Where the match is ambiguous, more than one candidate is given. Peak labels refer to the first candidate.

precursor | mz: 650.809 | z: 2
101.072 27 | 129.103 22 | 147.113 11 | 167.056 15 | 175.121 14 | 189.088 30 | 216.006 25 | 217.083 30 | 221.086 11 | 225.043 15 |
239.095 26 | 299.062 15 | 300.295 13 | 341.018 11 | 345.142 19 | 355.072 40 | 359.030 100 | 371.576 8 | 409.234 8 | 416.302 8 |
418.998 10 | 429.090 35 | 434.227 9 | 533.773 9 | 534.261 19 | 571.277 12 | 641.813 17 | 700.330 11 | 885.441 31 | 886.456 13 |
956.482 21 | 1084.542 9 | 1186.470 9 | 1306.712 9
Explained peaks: 147.113 y1 +K, 434.227 y4 +GTE, 700.330 y6 +EH, 885.441 y8 +GK, 956.482 y9 +A, 1084.542 y10 +Q, 217.083 b2 +SE, 345.142 b3 +Q, 129.103 y1-H2O, 533.773 y10-H2O++, 534.261 y10-NH3++, 189.088 a2, 641.813 precursor-H2O++, 101.072 Imm-Q
Peptide matches:
#1 SEQAGKEHGTEK - 99%
Modifications: none
Theoretical neutral mass: 1299.6055 Da
Share of listed intensity explained: 40%
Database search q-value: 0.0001
Protein: Integrator complex subunit 13 (IntS13, Q8QZV7)
Measured neutral mass: 1299.603 Da
Stretches of unproven order: S1-E2, G5-K6, E7-H8, G9-E11

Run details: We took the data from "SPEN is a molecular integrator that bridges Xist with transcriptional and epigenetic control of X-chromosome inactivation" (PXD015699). The sample is from Mus musculus. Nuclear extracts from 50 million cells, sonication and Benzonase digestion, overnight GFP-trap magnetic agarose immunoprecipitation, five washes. Proteins were digested with trypsin. Peptides were fragmented with HCD and the spectra were recorded on Q Exactive HF-X.